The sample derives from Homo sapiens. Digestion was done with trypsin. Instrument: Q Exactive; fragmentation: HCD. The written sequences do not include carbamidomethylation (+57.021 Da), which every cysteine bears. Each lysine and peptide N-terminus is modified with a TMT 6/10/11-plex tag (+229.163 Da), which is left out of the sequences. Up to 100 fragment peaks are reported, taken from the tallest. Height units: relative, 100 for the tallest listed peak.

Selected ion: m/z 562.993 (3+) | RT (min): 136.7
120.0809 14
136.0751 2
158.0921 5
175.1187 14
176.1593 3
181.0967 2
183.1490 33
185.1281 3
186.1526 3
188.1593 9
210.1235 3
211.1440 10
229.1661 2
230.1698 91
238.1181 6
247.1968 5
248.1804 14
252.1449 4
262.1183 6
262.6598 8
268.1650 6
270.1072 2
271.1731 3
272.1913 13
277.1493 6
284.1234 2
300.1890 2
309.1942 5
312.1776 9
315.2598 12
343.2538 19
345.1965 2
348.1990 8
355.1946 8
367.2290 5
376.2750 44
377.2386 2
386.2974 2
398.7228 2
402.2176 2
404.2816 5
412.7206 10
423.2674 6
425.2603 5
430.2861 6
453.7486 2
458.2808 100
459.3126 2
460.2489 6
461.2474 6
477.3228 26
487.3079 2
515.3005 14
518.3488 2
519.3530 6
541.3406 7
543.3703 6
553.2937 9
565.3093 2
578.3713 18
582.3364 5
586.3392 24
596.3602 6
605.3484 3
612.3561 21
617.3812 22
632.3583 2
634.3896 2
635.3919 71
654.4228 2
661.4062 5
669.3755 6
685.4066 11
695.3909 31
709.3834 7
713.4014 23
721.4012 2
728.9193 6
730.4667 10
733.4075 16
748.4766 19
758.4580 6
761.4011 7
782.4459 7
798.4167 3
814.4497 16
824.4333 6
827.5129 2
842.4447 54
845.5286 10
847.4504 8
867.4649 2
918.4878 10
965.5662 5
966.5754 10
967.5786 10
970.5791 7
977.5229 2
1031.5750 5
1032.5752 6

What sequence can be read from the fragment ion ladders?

The neutral mass calculated from the precursor m/z 562.993 and charge 3+ is 1685.957 Da.

y series | from C-terminus | start H2O + H+ (19.018):
y1 376.2750: +357.2572 = K(+229.16)
y2 477.3228: +101.0478 = T
y3 578.3713: +101.0485 = T
y4 635.3919: +57.0206 = G
y5 748.4766: +113.0847 = L/I
y6 845.5286: +97.0520 = P
From the end of the y ladder to the whole peptide (MH+): 841.44 = a gap of unknown composition

b series read N-terminus first; origin at a proton (1.007):
b1 343.2538: +342.2465 = L/I with the terminal +229.16
b2 458.2808: +115.0270 = D
b4 612.3561: +154.0753 = a gap consistent with G + P
b5 713.4014: +101.0453 = T
b6 842.4447: +129.0433 = E

That gives LD{154.0753}TEPLGTTK; these steps do not settle the rest. L is written for L/I.

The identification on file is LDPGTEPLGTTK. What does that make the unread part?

154.0753 Da is PG, whose residues add up to 154.074.
Whole peptide: calculated 1685.961 Da, measured 1685.957.

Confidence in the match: near certain, 99%
Interpreted peaks: int. PL-CO = 183.1490 | int. PL = 211.1440 | cleaved tag = 230.1698 | int. PLG = 268.1650 | int. DPG = 270.1072 | y4-H2O 2+ = 309.1942 | a1 = 315.2598 | b1 = 343.2538 | y1 = 376.2750 | y6 2+ = 423.2674 | a2 = 430.2861 | b2 = 458.2808 | y2-H2O = 459.3126 | y2 = 477.3228 | y3 = 578.3713 | b4 = 612.3561 | y4-H2O = 617.3812 | y4 = 635.3919 | a5 = 685.4066 | b5-H2O = 695.3909 | b5 = 713.4014 | y5-H2O = 730.4667 | y5 = 748.4766 | a6 = 814.4497 | b6-H2O = 824.4333 | y6-H2O = 827.5129 | b6 = 842.4447 | y6 = 845.5286